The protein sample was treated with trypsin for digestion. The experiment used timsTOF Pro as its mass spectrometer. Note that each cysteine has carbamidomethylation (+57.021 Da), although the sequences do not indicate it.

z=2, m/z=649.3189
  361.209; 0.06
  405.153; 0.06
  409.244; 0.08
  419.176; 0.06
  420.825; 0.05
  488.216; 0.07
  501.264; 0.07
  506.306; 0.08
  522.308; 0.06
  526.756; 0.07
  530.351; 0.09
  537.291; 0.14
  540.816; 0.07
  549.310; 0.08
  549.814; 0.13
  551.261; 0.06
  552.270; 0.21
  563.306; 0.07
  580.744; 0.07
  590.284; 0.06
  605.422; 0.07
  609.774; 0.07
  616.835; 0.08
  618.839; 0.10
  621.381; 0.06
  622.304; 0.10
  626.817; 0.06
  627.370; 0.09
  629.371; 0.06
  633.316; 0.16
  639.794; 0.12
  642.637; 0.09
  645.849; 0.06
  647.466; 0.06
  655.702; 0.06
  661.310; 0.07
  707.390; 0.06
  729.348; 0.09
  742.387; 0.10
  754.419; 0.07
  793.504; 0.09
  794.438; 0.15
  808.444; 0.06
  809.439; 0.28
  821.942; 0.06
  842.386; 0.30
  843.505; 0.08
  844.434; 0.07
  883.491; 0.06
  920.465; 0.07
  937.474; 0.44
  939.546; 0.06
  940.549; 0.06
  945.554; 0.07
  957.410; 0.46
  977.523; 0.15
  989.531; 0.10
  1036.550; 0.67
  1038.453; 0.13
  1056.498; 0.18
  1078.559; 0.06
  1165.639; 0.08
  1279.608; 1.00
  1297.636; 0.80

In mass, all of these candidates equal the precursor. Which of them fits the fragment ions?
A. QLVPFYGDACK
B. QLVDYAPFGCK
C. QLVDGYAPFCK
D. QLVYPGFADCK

Final answer: C, QLVDGYAPFCK.

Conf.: 99%
What each peak is: 551.261 -> y4+ | 622.304 -> y5+ | 729.348 -> b7-H2O+ | 842.386 -> y7+ | 844.434 -> b8+ | 957.410 -> y8+ | 1038.453 -> y9-H2O+ | 1056.498 -> y9+